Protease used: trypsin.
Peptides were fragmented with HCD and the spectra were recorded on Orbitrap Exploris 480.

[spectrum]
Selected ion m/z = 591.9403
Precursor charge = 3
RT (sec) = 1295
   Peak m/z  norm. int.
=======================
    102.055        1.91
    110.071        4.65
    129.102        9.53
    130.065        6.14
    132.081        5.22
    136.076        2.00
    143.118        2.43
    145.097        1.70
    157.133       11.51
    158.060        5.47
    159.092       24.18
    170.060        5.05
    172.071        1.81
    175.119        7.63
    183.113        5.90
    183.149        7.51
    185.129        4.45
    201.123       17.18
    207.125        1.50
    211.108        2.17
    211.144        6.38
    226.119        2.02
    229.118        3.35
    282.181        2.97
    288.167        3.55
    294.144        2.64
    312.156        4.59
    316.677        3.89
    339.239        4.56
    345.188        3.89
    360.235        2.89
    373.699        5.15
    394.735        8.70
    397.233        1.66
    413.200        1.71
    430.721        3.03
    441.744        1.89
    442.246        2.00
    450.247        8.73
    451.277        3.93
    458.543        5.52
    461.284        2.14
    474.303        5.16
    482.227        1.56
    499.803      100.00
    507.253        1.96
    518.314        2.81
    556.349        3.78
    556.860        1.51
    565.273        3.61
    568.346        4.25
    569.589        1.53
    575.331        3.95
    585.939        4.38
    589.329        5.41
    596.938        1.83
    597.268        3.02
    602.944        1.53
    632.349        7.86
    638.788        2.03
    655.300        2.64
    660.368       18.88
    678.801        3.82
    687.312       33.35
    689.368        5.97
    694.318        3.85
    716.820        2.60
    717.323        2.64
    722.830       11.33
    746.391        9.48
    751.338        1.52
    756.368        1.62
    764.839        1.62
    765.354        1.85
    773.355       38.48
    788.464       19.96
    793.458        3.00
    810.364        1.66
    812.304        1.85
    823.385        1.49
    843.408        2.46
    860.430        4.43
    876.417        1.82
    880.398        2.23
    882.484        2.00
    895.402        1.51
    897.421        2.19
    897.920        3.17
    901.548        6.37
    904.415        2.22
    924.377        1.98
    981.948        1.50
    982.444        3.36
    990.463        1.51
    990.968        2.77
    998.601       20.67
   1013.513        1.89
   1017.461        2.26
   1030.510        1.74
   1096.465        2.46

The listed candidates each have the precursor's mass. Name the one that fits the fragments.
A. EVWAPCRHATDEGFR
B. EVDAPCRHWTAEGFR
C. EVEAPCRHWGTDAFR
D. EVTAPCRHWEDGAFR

Answer: D

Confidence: fairly high
Fragment assignments:
m/z 773.355: y13++
m/z 687.312: y11++
m/z 159.092: imm. W
m/z 201.123: a2+
m/z 722.830: y12++
m/z 450.247: y4+
m/z 175.119: y1+
m/z 110.071: imm. H
m/z 312.156: b3-H2O+
m/z 585.939: p-H2O+++
m/z 694.318: y6+
m/z 678.801: y11-NH3++
m/z 565.273: y5+
m/z 229.118: b2+
m/z 1017.461: y8+
m/z 880.398: y7+
m/z 211.108: b2-H2O+
m/z 638.788: y10++
m/z 102.055: a1+
m/z 876.417: b8-H2O+
m/z 764.839: y13-NH3++
Probably co-isolated: ALPLKADSIVR (2+), giving b2+ 185.129, b3+ 282.181, y4+ 474.303, y5+ 589.329, y6+ 660.368, y7+ 788.464, y8+ 901.548, y9+ 998.601